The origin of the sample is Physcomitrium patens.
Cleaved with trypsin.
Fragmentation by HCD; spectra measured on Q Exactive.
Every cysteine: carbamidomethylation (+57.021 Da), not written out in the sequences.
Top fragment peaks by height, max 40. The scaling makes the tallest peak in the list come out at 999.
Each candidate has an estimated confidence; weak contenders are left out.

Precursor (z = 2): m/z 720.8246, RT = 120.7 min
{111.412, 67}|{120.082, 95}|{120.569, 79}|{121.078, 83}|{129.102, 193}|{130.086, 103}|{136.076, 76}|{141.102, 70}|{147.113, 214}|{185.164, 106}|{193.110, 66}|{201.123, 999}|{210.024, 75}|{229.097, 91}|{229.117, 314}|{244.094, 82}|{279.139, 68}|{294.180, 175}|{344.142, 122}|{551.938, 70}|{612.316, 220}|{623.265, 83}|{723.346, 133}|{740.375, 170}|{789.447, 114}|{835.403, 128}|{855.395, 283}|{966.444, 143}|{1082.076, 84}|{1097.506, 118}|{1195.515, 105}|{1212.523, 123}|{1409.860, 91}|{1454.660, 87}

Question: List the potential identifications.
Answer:
  DLDNQDQGNFFK: high, 99%

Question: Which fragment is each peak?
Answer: 201.123: a2; 229.117: b2; 855.395: y7; 612.316: y5; 147.113: y1; 129.102: y1-H2O; 294.180: y2; 740.375: y6; 966.444: y8-NH3; 723.346: y6-NH3; 1212.523: y10; 344.142: b3; 1097.506: y9; 1195.515: y10-NH3; 130.086: y1-NH3; 120.082: imm(F); 244.094: int. QD

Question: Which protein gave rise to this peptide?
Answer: Peptidase M50 domain-containing protein (LOC112276841, A0A2K1IGR6), residues 138 to 149.

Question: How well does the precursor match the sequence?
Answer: Since the calculated m/z is 720.8231, the error works out to +2.0 ppm.

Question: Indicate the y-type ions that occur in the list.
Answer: y1, y2, y5, y6, y7, y9 and y10.

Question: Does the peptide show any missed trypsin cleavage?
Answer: Zero missed sites.